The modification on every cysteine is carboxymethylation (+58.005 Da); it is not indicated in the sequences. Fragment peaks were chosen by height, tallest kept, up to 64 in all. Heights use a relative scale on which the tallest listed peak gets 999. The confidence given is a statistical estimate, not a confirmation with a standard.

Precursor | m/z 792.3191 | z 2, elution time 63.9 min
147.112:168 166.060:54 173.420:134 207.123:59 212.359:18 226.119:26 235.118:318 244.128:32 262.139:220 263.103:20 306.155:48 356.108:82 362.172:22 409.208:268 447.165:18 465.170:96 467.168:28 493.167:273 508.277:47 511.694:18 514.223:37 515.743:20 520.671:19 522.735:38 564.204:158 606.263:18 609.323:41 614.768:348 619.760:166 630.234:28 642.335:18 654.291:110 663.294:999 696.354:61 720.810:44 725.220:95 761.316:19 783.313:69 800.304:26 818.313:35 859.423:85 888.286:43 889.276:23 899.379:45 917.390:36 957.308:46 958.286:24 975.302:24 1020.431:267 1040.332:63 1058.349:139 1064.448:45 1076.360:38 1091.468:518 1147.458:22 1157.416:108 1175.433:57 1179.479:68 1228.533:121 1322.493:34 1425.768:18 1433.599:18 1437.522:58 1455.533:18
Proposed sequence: (fo)-DDPHACYSTVFDK (confidence 0.85)
Monoisotopic mass: 1582.6246 Da; Share of listed intensity explained: 83%; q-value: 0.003; Organism: Bos taurus; Observed mass: 1582.624 Da
Assignments: y1 at 147.112; int. PH-28 at 207.123; int. PH at 235.118; y2-18 at 244.128; y2 at 262.139; int. FD at 263.103; int. PHA at 306.155; b3 at 356.108; int. VFD at 362.172; y3 at 409.208; a4 at 465.170; int. PHAC at 467.168; b4 at 493.167; y4 at 508.277; b5 at 564.204; y5 at 609.323; y10^2+ at 614.768; int. PHACY at 630.234; y11-18^2+ at 654.291; y11^2+ at 663.294; y6 at 696.354; y12^2+ at 720.810; b6 at 725.220; p-18^2+ at 783.313; y7 at 859.423; b7 at 888.286; b8-18 at 957.308; y8 at 1020.431; b9-18 at 1058.349; b9 at 1076.360; y9 at 1091.468; b10-18 at 1157.416; b10 at 1175.433; y10 at 1228.533; b11 at 1322.493; b12 at 1437.522

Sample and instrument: Organism: Homo sapiens. Sample details: strain: adipose-derived mesenchymal stromal cells; material: conditioned medium; treatment: none (resting); extract: proteins retained on 3 kDa filter. Proteins were proteolysed with trypsin. The instrument in this experiment was Orbitrap Fusion.